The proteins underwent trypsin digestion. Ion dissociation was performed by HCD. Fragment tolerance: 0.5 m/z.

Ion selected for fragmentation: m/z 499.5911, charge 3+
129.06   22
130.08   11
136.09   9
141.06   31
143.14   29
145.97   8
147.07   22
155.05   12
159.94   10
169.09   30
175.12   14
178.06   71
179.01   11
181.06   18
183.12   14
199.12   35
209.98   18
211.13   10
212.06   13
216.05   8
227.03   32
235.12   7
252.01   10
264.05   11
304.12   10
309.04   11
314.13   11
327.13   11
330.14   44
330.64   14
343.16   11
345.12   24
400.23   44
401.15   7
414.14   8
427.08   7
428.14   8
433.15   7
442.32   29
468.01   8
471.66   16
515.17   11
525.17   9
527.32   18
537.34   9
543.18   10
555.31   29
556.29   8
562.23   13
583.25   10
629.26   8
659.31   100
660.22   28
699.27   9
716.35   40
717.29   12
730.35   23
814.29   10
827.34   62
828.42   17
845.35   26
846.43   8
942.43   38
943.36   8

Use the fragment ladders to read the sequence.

With a charge of 3+, the precursor at m/z 499.5911 amounts to 1495.751 Da as a neutral molecule.

y ladder from the C-terminus, baseline water + proton = 19.018:
y1 147.07: +128.05 = K/Q
y3 343.16: +196.09 = possibly P + V (order not shown)
y4 400.23: +57.07 = G
y5 515.17: +114.94 = D
y6 629.26: +114.09 = N
y7 716.35: +87.09 = S
y8 845.35: +129.00 = E
y9 942.43: +97.08 = P
From the final y ion to the whole peptide (MH+): 554.33 = an open gap

b ladder as read from the N-terminus, with a proton (1.007) as the base:
b2 216.05: +215.04 = possibly K/Q + S, or N + T (order not shown)
b3 345.12: +129.07 = E
b4 442.32: +97.20 = P
b5 555.31: +112.99 = L/I

What the steps support is [215.04]EPLPESNDG[196.09](K/Q); they leave the rest open. L = Leu or Ile.

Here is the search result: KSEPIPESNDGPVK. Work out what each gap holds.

215.04 = KS (calculated 215.127)
196.09 = PV (calculated 196.121)
Total: 1495.752 Da calculated, 1495.751 Da from the precursor.

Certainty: very strong
Assignments: 129.06 (y(1)-H2O), 147.07 (y(1)), 199.12 (b(2)-NH3), 216.05 (b(2)), 327.13 (b(3)-H2O or b(6)^2), 343.16 (y(3)), 345.12 (b(3)), 400.23 (y(4)), 401.15 (y(4) isotope), 442.32 (b(4)), 471.66 (y(9)^2), 515.17 (y(5)), 527.32 (a(5)), 555.31 (b(5)), 556.29 (b(5) isotope), 629.26 (y(6)), 699.27 (y(7)-NH3), 716.35 (y(7)), 717.29 (y(7) isotope), 845.35 (y(8)), 846.43 (y(8) isotope), 942.43 (y(9)), 943.36 (y(9) isotope)